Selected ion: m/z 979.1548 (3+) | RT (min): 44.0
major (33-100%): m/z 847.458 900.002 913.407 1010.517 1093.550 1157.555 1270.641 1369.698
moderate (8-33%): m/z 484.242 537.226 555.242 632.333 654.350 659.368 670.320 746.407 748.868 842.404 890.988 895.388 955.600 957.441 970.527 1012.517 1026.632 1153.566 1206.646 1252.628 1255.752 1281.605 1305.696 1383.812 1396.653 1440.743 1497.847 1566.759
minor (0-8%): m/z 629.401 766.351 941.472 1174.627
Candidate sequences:
- ENPVDPNFPLSADVAVIM[Oxidation]YTSGSTGLPK [probable, 90%]
Elemental formula: C130H203N31O44S
Mass error: +3.6 ppm
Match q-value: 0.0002
Observed mass: 2934.443 Da
Annotated peaks:
* 659.368 = y(7)
* 746.407 = y(8)
* 847.458 = y(9)
* 1010.517 = y(10)
* 1157.555 = y(11)
* 1270.641 = y(12)
* 1369.698 = y(13)
* 1440.743 = y(14)
* 555.242 = b(5)
* 766.351 = b(7)
* 913.407 = b(8)
* 1281.605 = b(12)
* 1396.653 = b(13)
* 1566.759 = b(15)
* 1093.550 = y(11)-CH4SO
* 1206.646 = y(12)-CH4SO
* 1252.628 = y(12)-H2O
* 537.226 = b(5)-H2O
* 895.388 = b(8)-H2O
* 484.242 = internal PLSAD
* 670.320 = internal PVDPNF

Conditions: The material is from Arabidopsis thaliana. The sample: strain: Col-0; time: 2.5 weeks growth; medium: soil, 16 hour photoperiod. Proteolysis was carried out with trypsin. Data were collected on Q Exactive.